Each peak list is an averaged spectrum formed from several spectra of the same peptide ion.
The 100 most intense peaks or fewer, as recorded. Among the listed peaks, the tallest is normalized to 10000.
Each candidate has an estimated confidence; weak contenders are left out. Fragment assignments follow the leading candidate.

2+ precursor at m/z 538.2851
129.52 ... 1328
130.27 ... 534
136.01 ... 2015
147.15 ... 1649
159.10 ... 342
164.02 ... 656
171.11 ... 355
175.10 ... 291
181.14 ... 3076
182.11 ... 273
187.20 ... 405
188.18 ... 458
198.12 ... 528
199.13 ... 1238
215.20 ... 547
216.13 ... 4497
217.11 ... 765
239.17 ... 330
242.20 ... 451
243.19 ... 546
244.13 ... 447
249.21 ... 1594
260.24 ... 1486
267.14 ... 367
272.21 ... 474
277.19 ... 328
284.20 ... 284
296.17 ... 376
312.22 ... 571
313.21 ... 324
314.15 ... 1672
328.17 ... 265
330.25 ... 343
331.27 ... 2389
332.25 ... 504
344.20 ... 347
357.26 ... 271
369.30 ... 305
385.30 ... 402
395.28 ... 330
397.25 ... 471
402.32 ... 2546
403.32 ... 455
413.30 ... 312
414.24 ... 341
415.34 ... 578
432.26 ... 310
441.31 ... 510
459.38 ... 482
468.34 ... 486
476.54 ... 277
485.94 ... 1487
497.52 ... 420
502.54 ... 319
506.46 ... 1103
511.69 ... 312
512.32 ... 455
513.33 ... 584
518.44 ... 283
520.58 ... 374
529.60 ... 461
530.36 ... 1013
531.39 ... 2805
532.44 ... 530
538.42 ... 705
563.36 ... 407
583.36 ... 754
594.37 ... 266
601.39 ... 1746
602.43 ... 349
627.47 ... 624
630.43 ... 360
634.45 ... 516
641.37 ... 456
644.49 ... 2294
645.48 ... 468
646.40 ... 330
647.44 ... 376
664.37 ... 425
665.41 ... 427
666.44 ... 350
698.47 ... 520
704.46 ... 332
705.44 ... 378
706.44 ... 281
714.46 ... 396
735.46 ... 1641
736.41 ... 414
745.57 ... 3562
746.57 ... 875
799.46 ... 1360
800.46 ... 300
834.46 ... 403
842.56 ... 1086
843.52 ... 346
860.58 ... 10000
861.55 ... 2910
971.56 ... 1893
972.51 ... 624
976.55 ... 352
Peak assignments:
y8: 860.58
b2: 216.13
y7: 745.57
y8 isotope: 861.55
y5: 531.39
y4: 402.32
y3 or b3: 331.27
y6: 644.49
y9-NH3: 971.56
b3-NH3: 314.15
y1: 147.15
y9-H2O 2+: 485.94
y2: 260.24
b8-NH3: 799.46
b2-NH3: 199.13
y8-H2O: 842.56
y7 isotope: 746.57
y6-NH3: 627.47
y9-NH3 isotope: 972.51
y5-H2O: 513.33
y5 isotope: 532.44
b2-H2O: 198.12
y6 isotope: 645.48
a2: 188.18
y4 isotope: 403.32
y4-NH3: 385.30
b4-H2O: 414.24
b4: 432.26
b8-NH3 isotope: 800.46
First choice: SQDTLEAALK
How sure: 0.99
Chemical formula: C45H78N12O18 | Share of listed intensity explained: 56% | Order not fixed by the main ion series: S1-Q2

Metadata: In terms of species, the sample is from Zea mays. Acquired with HCD fragmentation. Expect fragment mass errors of up to 0.5 m/z.